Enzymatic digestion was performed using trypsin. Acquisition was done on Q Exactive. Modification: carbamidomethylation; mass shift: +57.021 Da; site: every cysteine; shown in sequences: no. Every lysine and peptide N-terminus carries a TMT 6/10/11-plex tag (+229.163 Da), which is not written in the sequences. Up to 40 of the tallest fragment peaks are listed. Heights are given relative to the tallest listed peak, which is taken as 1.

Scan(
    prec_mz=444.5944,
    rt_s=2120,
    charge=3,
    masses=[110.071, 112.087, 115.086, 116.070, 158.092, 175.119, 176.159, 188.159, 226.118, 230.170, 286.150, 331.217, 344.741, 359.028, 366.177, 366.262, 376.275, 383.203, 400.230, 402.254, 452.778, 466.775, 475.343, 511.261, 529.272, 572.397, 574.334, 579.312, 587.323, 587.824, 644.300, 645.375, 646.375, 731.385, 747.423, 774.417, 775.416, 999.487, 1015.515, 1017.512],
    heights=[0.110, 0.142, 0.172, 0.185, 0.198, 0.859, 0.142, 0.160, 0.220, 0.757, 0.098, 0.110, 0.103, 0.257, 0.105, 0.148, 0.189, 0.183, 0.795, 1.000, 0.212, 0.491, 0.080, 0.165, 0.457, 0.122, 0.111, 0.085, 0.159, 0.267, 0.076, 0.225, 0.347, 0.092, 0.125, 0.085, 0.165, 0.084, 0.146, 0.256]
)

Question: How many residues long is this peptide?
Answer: A total of 7 residues.

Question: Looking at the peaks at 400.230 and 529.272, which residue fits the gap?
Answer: A gap of 129.042 fits glutamate (E), residue mass 129.043.

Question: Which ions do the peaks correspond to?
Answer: 175.119 = y1, 400.230 = y3, 529.272 = y4, 644.300 = y5, 331.217 = b1, 344.741 = b2++, 402.254 = b3++, 466.775 = b4++, 158.092 = y1-NH3, 286.150 = y2-NH3, 383.203 = y3-NH3, 511.261 = y4-H2O, 226.118 = internal-PQ, 112.087 = immonium R-NH3, 230.170 = cleaved tag

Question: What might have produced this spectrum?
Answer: TKDEPQR
Chance of being right: 0.99
Lower-ranked matches: none found

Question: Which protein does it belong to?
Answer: CD9 antigen (CD9, P21926), residues 134 to 140.

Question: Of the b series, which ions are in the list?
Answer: b1, b2, b3 and b4.

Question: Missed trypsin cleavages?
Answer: Total missed: 1 (after K2).